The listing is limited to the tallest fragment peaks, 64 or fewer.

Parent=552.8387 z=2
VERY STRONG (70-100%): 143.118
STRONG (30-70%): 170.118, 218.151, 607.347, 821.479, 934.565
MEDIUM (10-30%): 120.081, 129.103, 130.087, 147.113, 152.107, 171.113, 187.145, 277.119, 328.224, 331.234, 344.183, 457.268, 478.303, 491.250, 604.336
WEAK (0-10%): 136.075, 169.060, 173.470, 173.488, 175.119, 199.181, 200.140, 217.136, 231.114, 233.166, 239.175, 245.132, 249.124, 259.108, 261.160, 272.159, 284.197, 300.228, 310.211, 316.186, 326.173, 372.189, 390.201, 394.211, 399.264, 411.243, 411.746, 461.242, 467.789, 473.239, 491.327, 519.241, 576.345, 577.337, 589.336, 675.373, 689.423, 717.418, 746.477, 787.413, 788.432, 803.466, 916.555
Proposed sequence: K[hydroxyisobutyryl]LELFGLAK (prob. 85%)
Modifications: hydroxyisobutyrylation on K1
Calculated monoisotopic mass: 1103.6590 Da
Precursor mass error: +3.4 ppm
Bonds covered: 6 of 8
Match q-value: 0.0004
Organism: Mus musculus
Precursor neutral mass: 1103.663 Da
Residues whose order the peaks leave open: K1-L2, L4-F5
Peak identities:
120.08	F immonium
129.10	y1-H2O
130.09	y1-NH3
147.11	y1
187.15	a1
200.14	y2-H2O
218.15	y2
300.23	a2
310.21	b2-H2O
328.22	b2
331.23	y3
390.20	ELF internal
457.27	b3
689.42	a5
717.42	b5

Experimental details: Sample organism: Mus musculus. Enzyme used for proteolysis: trypsin. The mass spectrometer used was Q Exactive Plus, with HCD as the fragmentation method.